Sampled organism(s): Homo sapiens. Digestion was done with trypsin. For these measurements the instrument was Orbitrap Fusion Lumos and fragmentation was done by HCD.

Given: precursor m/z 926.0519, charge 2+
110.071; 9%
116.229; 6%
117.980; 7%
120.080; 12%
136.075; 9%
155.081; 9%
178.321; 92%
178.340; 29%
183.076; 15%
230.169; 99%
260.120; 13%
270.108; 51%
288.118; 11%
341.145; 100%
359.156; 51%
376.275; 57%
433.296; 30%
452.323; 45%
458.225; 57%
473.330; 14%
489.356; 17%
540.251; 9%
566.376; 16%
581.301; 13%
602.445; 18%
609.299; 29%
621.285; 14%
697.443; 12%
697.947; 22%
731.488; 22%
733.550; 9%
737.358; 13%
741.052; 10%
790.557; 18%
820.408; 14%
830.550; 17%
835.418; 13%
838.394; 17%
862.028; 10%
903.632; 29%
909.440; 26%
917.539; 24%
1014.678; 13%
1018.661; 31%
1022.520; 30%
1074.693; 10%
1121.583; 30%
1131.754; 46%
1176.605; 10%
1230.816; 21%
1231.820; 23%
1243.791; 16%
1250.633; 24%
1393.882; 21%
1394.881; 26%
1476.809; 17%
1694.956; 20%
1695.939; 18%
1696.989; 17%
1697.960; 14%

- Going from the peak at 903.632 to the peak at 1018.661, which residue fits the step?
  gap=115.029; residue=aspartate (D); residue mass=115.027

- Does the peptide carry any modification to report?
  Yes, record acetylation on the N-terminus, a TMT 6/10/11-plex tag on K11 and a TMT 6/10/11-plex tag on K13.

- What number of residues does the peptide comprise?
  It contains 13 residues.

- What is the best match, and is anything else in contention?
  1. [Acetyl]-SASAVYVLDLK[TMT6plex]GK[TMT6plex] (99%)

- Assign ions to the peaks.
  - 136.075: imm Y
- 183.076: b2-H2O
- 230.169: whole tag
- 260.120: a3
- 270.108: b3-H2O
- 288.118: b3
- 341.145: b4-H2O
- 359.156: b4
- 376.275: y1
- 433.296: y2
- 458.225: b5
- 566.376: y6++
- 621.285: b6
- 697.443: y8++
- 790.557: y3
- 903.632: y4
- 917.539: p-NH3++
- 1018.661: y5
- 1131.754: y6
- 1230.816: y7
- 1231.820: y7 M+1
- 1393.882: y8
- 1394.881: y8 M+1

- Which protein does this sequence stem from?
  AP-1 complex subunit mu-1 (AP1M1, Q9BXS5), residues 2 to 14.

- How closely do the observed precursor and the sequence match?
  Error -1.4 ppm vs. calculated m/z 926.0532.

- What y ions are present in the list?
  y1, y2, y3, y4, y5, y6, y7 and y8.